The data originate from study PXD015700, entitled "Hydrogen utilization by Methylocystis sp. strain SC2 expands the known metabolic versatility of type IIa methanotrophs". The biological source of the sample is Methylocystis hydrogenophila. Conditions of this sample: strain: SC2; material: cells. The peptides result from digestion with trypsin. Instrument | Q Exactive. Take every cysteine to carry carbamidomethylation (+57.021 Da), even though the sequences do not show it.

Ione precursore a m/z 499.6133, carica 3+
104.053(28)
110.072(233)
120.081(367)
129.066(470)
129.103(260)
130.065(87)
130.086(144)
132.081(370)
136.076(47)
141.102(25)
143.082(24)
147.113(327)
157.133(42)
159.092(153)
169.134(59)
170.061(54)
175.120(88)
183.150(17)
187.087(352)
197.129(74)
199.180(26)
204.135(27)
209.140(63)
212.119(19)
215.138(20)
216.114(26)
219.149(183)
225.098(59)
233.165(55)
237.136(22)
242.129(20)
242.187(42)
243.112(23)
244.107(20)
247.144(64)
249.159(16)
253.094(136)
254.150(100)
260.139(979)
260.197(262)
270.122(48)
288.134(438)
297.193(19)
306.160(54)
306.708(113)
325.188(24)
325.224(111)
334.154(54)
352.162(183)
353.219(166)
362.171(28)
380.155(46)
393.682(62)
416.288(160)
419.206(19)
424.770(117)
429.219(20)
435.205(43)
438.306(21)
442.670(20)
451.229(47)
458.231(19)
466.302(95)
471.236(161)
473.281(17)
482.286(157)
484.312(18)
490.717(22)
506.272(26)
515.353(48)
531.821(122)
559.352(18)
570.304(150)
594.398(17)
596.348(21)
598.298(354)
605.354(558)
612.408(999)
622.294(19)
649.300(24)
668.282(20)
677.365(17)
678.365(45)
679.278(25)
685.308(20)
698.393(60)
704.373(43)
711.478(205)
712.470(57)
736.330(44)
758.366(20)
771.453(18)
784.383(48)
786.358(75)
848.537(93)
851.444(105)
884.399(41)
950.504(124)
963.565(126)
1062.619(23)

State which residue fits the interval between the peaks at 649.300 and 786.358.
The observed gap, 137.058, agrees with the residue mass of histidine (H), 137.059.

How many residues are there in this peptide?
Residues: 13.

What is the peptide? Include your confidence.
TWFVDHVPVGVLK (99%)

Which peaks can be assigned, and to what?
Imm-H	110.072
Imm-F	120.081
y1-H2O	129.103
y1-NH3	130.086
y1	147.113
Imm-W	159.092
int VP-CO	169.134
int VP	197.129
int HV-CO	209.140
int FV-CO	219.149
int DH-CO	225.098
int HV	237.136
y2-H2O	242.187
int FV	247.144
int DH	253.094
int PVG	254.150
a2	260.139
y2	260.197
b2-H2O	270.122
b2	288.134
int WF-CO	306.160
y6^2+	306.708
int WF	334.154
int VDH	352.162
int VPVG	353.219
int FVD	362.171
b6^2+	393.682
y4	416.288
y8^2+	424.770
b3	435.205
int VDHV	451.229
int PVGVL	466.302
y9-H2O^2+	473.281
y9^2+	482.286
y5	515.353
y10^2+	531.821
y11-H2O^2+	596.348
y11^2+	605.354
y6	612.408
b5	649.300
y12^2+	698.393
y7	711.478
a6	758.366
b6	786.358
y8	848.537
y9	963.565

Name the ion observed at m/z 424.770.
The signal at m/z 424.770 is annotated y8^2+: the last 8 residues (HVPVGVLK), charge 2+.

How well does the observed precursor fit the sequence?
The expected m/z is 499.6135, making the error -0.4 ppm.

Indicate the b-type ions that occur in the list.
b2, b3, b5 and b6.

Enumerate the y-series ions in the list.
y1, y2, y4, y5, y6, y7, y8, y9, y10, y11 and y12.